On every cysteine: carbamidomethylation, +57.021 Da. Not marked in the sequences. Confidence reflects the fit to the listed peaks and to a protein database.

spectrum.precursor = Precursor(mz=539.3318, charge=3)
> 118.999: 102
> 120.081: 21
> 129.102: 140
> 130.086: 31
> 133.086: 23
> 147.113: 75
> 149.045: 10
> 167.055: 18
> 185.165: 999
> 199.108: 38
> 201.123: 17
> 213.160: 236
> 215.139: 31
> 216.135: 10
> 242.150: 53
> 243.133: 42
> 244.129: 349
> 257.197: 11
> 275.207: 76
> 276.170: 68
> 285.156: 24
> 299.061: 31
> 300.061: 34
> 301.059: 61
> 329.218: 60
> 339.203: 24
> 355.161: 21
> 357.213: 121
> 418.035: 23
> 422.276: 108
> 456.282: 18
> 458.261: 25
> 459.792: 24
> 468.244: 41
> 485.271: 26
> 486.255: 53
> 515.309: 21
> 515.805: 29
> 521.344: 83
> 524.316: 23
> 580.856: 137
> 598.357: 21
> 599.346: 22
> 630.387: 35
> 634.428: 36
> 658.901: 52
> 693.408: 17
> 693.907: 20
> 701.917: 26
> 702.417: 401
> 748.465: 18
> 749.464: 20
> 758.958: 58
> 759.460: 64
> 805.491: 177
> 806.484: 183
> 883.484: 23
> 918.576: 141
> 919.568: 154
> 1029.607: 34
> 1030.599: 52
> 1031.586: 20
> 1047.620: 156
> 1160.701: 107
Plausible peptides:
- VISGVLQ(deam)LGNIVFKK [95%]
Formula: C76H130N18O20 | Matched intensity: 79% | Protein match: Myosin-9 (MYH9, P35579) | Location: 342-356 | Order not shown by the fragments: none
Ion assignments:
120.081 → F immonium
129.102 → y1-H2O
130.086 → y1-NH3
147.113 → y1
185.165 → a2
201.123 → internal IS
213.160 → b2
215.139 → internal LQ(deam)-CO
243.133 → internal LQ(deam)
244.129 → internal SGV
257.197 → y2-H2O
275.207 → y2
276.170 → internal FK
285.156 → internal LGN
329.218 → a4
339.203 → b4-H2O
357.213 → b4
422.276 → y3
456.282 → b5
459.792 → y8²⁺
515.805 → y9-NH3²⁺
521.344 → y4
524.316 → y9²⁺
580.856 → y10²⁺
630.387 → y11²⁺
634.428 → y5
658.901 → y12²⁺
693.408 → y13-H2O²⁺
693.907 → y13-NH3²⁺
702.417 → y13²⁺
748.465 → y6
758.958 → y14²⁺
759.460 → y14²⁺ isotope
805.491 → y7
918.576 → y8
1030.599 → y9-NH3
1047.620 → y9
1160.701 → y10

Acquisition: Biological source: Homo sapiens. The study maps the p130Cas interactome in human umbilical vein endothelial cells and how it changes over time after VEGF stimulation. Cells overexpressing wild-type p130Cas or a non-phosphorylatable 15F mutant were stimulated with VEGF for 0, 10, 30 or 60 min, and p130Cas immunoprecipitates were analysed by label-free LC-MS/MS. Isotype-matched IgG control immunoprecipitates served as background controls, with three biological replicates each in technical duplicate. Sample conditions: strain: HUVEC; material: endothelial cell lysate immunoprecipitate; genotype: p130Cas 15F mutant overexpression; treatment: VEGF; time: 60 min; extract: p130Cas IP; method: nanoLC-MS/MS Q Exactive, label-free DDA. Proteolysis: trypsin. The method of fragmentation was HCD.